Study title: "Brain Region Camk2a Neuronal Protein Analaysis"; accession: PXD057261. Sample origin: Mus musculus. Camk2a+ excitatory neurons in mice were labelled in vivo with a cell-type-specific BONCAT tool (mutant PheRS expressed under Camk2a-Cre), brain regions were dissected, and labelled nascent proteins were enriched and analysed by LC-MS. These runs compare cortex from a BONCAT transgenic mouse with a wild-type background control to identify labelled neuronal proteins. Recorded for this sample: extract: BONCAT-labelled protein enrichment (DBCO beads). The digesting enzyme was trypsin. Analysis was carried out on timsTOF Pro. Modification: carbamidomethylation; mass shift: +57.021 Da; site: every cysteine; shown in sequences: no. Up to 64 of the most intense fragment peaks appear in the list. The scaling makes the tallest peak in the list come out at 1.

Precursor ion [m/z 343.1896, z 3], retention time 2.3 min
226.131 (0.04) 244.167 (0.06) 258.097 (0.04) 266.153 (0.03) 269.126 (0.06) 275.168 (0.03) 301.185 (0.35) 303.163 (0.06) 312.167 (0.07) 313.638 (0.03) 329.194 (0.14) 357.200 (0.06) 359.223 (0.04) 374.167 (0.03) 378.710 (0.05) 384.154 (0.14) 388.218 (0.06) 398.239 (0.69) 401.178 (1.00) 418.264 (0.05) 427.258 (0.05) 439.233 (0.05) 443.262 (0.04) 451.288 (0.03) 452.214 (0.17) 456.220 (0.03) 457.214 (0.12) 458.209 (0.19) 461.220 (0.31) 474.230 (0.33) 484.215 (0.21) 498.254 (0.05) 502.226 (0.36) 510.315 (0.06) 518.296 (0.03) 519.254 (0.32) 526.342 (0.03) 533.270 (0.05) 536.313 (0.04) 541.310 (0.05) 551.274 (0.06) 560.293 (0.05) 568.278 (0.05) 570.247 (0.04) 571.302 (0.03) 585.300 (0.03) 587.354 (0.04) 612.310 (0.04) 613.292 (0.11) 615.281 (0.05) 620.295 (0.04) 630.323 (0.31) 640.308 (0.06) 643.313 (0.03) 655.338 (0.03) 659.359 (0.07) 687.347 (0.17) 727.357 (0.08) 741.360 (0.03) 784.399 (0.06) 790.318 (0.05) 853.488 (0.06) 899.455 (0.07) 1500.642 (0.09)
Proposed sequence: REDTKPGPK - confident, 99%
Formula: C43H74N14O15
Monoisotopic mass: 1026.5458 Da
Protein: Protein PRRC2C (Prrc2c, Q3TLH4)
Species: Mus musculus
Precursor neutral mass: 1026.547 Da
Order not fixed by the main ion series: R1-D3, P8-K9
Labelled peaks: y2 (244.17), b2-NH3 (269.13), y3 (301.19), b3-NH3 (384.15), y4 (398.24), b3 (401.18), a4 (474.23), b4-H2O (484.22), b4 (502.23), y5 (526.34), b5-H2O (612.31), b5-NH3 (613.29), b5 (630.32), b7 (784.40)